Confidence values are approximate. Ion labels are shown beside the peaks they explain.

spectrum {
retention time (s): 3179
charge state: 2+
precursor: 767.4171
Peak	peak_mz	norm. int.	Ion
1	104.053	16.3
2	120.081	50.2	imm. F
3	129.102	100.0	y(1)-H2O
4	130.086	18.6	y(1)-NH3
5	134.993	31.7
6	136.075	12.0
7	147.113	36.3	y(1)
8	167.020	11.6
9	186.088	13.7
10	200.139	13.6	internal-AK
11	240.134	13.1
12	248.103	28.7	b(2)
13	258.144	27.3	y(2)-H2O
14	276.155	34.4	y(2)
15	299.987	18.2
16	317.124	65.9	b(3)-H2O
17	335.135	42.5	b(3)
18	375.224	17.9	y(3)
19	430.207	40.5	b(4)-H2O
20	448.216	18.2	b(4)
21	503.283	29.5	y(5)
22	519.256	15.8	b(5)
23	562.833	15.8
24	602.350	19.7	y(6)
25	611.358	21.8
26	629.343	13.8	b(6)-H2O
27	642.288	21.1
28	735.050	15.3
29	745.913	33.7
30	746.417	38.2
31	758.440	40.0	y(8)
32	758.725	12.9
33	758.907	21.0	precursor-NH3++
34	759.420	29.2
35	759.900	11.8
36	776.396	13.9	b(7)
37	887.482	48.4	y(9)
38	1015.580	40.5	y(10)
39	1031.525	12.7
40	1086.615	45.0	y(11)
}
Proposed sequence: (carb)-GFSIAKEGVVGAVEK, 0.99
Formula: C68H112N18O22; Bond coverage: 11 of 14; Source protein: Gamma-synuclein (SNCG, O76070); Protein positions: 7-21; Organism: Homo sapiens

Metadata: Sample origin: Homo sapiens. The sample: run type: fraction series; material: ureter tissue; clinical group: healthy; extract: whole tissue protein extract, OFFGel isoelectric focusing prefractionation, tryptic digest; method: Q Exactive, 120 min reversed-phase gradient, DDA; fraction: OFFGel fraction 2. Digestion of the proteins employed trypsin. The fragments were produced by HCD.